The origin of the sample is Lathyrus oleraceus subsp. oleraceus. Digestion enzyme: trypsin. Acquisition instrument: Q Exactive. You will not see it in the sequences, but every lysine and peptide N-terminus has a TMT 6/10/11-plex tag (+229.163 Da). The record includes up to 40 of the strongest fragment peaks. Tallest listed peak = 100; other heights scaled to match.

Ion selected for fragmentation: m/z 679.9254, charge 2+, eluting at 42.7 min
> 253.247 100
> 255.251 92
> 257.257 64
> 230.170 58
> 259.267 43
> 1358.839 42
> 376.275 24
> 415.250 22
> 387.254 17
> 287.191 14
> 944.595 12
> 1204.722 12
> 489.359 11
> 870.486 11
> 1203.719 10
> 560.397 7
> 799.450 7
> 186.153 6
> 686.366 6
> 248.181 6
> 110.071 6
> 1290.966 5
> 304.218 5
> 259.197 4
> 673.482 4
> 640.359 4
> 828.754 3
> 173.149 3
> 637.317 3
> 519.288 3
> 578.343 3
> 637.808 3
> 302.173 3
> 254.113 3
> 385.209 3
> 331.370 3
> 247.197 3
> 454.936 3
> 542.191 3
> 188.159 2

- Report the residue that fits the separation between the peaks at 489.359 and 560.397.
  With a residue mass of 71.037, alanine (A) matches the gap of 71.038.

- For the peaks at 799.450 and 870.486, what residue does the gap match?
  The distance between the peaks is 71.036, which fits the residue mass of alanine (A), 71.037.

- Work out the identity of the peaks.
  230.170 is intact tag, 1358.839 is p, 376.275 is y1, 415.250 is b2, 387.254 is a2, 287.191 is b1, 944.595 is y7, 489.359 is y2, 870.486 is b7, 560.397 is y3, 799.450 is b6, 686.366 is b5, 259.197 is a1, 673.482 is y4, 385.209 is PSSL internal

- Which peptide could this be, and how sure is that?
  GQPSSLALK
Posterior probability: 0.99

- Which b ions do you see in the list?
  b1, b2, b5, b6 and b7.

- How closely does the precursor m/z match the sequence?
  The theoretical value, m/z 679.9240, yields a relative error of +2.0 ppm.

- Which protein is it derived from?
  Protein FATTY ACID EXPORT 3, chloroplastic (KIW84_033921, A0A9D4XY60, Pisum sativum), residues 241 to 249 (not unique: other genes encoding it, 1).